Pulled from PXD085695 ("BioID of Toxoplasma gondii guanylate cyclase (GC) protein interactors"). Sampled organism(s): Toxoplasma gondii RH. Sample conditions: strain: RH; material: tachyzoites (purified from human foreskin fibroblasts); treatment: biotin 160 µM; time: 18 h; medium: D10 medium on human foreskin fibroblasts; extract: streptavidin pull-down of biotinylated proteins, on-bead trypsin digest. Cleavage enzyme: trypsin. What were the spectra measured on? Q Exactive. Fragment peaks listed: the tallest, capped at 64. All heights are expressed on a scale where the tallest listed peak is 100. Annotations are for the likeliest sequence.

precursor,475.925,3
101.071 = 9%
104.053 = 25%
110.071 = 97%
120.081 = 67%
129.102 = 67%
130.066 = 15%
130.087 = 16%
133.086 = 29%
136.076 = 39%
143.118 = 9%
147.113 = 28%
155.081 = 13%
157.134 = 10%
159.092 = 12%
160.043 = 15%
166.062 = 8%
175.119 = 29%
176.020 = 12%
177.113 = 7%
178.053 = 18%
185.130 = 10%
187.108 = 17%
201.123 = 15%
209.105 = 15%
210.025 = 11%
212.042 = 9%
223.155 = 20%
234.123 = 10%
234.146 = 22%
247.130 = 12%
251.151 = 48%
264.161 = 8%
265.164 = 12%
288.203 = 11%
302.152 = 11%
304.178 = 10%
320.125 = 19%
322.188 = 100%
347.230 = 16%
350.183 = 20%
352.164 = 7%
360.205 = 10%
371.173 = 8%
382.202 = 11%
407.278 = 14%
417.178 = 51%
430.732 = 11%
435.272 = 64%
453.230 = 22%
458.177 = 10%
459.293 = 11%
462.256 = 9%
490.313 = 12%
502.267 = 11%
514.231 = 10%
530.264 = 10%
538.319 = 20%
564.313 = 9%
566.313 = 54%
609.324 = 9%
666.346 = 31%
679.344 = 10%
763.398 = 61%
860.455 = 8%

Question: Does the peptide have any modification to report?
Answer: No, none.

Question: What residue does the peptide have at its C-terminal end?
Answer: Residue: lysine (K).

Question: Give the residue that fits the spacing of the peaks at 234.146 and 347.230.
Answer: The two peaks differ by 113.084; this matches leucine or isoleucine (L/I), residue mass 113.084.

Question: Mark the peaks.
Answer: 147.113 y1; 234.146 y2; 347.230 y3; 462.256 y4; 609.324 y5; 666.346 y6; 763.398 y7; 382.202 y7++; 860.455 y8; 430.732 y8++; 251.151 b2; 322.188 b3; 435.272 b4; 566.313 b5; 129.102 y1-H2O; 130.087 y1-NH3; 304.178 b3-H2O; 223.155 a2; 407.278 a4; 538.319 a5; 155.081 PG internal; 157.134 AL-CO internal; 185.130 AL internal; 201.123 IS internal; 209.105 HA internal; 302.152 PGF internal; 320.125 GFD internal; 417.178 PGFD internal; 453.230 HALM internal; 514.231 PPGFD internal; 530.264 PGFDI internal; 104.053 immonium M; 110.071 immonium H; 120.081 immonium F

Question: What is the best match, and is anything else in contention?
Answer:
- LHALMPPGFDISK	0.99